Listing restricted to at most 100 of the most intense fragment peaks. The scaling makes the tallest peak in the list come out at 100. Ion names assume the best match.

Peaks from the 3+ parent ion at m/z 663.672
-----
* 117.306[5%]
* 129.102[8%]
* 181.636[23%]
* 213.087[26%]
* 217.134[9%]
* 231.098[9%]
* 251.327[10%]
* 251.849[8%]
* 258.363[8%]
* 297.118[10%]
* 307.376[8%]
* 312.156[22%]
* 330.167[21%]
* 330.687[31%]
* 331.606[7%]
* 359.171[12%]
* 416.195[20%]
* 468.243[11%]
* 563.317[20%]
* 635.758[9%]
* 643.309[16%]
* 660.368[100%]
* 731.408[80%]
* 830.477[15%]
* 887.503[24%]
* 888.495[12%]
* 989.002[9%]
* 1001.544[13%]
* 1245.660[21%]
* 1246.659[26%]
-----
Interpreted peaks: 563.32: y5; 660.37: y6; 330.69: y6^2+; 731.41: y7; 830.48: y8; 887.50: y9; 1001.54: y10; 1245.66: y12; 231.10: b2; 330.17: b3; 643.31: b6; 213.09: b2-18; 312.16: b3-18; 359.17: internal PFN; 416.20: internal PFNG; 1246.66: y12 iso1
Leading candidate: [Acetyl]-STVQNATPFNGVAPSTTVR
Chance of being right: 0.99
Not ruled out: none close
Modified residues: acetylation on the N-terminus
Calculated mass: 1987.9963 Da
Matched intensity: 77%
Bonds covered: 10 of 18
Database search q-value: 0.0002
Measured neutral mass: 1987.994 Da
Order not shown by the fragments: S1-T2, Q4-A6, P8-F9, S15-R19

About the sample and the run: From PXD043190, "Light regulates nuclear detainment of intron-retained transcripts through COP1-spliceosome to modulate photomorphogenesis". Species: Arabidopsis thaliana. The sample: genotype: DCS3 overexpression (HA tag); treatment: immunoprecipitation bait DCS3 (HA tag). The proteins underwent trypsin digestion. Recorded with HCD fragmentation (instrument: Orbitrap Fusion).